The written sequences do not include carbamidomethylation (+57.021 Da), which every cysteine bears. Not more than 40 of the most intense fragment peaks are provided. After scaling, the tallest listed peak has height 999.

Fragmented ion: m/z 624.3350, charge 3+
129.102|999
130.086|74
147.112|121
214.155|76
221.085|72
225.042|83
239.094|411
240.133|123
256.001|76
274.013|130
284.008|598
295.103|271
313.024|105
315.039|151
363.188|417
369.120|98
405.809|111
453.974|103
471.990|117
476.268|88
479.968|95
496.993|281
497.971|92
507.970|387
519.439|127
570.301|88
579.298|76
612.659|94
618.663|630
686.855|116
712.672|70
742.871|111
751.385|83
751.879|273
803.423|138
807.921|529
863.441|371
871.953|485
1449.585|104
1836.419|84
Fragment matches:
m/z 129.10: y1-H2O
m/z 130.09: y1-NH3
m/z 147.11: y1
m/z 240.13: b2-NH3
m/z 363.19: y3
m/z 476.27: y4
m/z 618.66: prec-NH3(3+)
m/z 686.86: y12(2+)
m/z 742.87: y13-NH3(2+)
m/z 751.39: y13(2+)
m/z 803.42: y7
m/z 807.92: y14(2+)
m/z 863.44: y15-NH3(2+)
m/z 871.95: y15(2+)
Leading candidate: KQIEAQQNKQQAISEK, 0.99
Elemental formula: C78H135N25O28; Calculated monoisotopic mass: 1869.9908 Da; Precursor error: -4.1 ppm; Intensity explained: 51%; Protein: RNA polymerase II-associated protein 3 (RPAP3, Q9H6T3); Protein's organism: Homo sapiens; Measured neutral mass: 1869.983 Da; Order not fixed by the main ion series: A5-K9, Q10-A12, S14-E15

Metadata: Species sampled: Homo sapiens. For digestion, trypsin was used. Fragmented using HCD.